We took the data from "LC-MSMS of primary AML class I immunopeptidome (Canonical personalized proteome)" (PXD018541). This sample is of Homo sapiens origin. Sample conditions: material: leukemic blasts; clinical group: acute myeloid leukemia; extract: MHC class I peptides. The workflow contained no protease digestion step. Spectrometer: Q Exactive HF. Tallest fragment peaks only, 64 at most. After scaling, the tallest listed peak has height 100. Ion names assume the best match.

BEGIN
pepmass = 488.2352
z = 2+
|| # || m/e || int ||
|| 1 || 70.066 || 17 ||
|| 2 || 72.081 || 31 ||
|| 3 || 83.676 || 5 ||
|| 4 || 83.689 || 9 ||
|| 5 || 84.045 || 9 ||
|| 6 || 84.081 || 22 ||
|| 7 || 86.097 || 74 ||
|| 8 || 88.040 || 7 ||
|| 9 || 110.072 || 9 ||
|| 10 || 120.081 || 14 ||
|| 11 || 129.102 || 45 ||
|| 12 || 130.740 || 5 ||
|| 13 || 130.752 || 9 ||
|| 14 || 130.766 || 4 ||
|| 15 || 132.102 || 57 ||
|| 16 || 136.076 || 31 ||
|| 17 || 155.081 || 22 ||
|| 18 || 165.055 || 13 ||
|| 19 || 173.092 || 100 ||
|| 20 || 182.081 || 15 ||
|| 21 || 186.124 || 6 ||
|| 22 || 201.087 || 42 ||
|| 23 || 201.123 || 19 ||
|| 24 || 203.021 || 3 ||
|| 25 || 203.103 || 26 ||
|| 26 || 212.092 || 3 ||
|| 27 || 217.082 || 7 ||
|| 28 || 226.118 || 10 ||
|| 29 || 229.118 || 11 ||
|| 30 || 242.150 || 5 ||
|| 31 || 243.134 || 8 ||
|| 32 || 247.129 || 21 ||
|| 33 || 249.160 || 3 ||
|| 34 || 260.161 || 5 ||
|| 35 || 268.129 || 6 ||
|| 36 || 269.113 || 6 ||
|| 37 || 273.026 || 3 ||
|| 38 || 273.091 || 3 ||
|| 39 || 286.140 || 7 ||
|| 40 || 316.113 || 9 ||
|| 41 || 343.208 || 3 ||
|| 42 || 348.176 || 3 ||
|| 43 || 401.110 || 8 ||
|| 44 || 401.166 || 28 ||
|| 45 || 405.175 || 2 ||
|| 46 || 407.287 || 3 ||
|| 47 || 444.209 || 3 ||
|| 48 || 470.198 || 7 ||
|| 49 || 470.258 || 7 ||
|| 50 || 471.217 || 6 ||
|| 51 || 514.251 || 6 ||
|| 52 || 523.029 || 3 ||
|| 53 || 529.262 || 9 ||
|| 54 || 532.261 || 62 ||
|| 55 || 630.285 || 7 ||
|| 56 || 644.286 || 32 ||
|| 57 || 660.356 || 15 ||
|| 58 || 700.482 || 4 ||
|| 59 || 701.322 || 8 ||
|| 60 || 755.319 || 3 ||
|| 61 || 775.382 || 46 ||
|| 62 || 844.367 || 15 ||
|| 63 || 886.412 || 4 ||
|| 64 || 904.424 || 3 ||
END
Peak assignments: a(2) at 173.092, immonium L/I at 86.097, y(5) at 532.261, y(1) at 132.102, y(7) at 775.382, b(2) at 201.087, int. PSTD at 401.166, immonium K-NH3 at 84.081, y(2) at 247.129, immonium P at 70.066, y(6) at 660.356, b(8) at 844.367, y(2)-H2O at 229.118, immonium E-H2O at 84.045, b(3) at 316.113, int. TD at 217.082, int. PST at 286.140, immonium D at 88.040, y(5)-H2O at 514.251, int. PST-H2O at 268.129, y(8)-H2O at 886.412, y(3) at 348.176, b(4) at 444.209, y(8) at 904.424
Plausible peptides:
* AEDKPSTDL, 0.99
Chemical formula: C40H66N10O18; Error: +0.2 ppm; Matched intensity: 58%; Stretches of unproven order: P5-S6